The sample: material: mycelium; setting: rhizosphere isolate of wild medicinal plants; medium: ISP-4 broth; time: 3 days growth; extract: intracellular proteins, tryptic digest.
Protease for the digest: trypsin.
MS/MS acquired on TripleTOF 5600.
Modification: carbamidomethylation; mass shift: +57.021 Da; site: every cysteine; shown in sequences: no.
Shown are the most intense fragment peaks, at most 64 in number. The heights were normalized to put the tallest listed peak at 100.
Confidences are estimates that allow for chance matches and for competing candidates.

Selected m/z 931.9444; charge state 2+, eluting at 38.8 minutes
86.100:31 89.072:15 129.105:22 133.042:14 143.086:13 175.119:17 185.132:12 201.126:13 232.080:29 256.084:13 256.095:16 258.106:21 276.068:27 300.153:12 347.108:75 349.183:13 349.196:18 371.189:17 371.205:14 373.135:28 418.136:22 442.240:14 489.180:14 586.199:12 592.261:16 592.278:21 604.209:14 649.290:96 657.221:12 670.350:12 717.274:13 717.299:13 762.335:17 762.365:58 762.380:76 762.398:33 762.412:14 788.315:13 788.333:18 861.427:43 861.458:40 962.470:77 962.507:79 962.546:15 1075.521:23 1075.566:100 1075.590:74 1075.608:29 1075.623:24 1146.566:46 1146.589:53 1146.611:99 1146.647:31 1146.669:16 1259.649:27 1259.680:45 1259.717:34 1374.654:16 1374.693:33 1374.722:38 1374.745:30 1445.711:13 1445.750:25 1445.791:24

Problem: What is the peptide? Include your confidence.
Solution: ACDAADLALTVLGGGESSR (prob. 0.99)

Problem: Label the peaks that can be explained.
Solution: 175.119 is y1 | 349.183 is y3 | 592.261 is y6 | 649.290 is y7 | 762.380 is y8 | 861.427 is y9 | 962.507 is y10 | 1075.566 is y11 | 1146.611 is y12 | 1259.680 is y13 | 1374.722 is y14 | 1445.750 is y15 | 347.108 is b3 | 418.136 is b4 | 489.180 is b5 | 604.209 is b6 | 717.299 is b7 | 788.333 is b8 | 586.199 is b6-H2O | 258.106 is internal DAA | 300.153 is internal ADL | 373.135 is internal DAAD | 133.042 is immonium C(cam)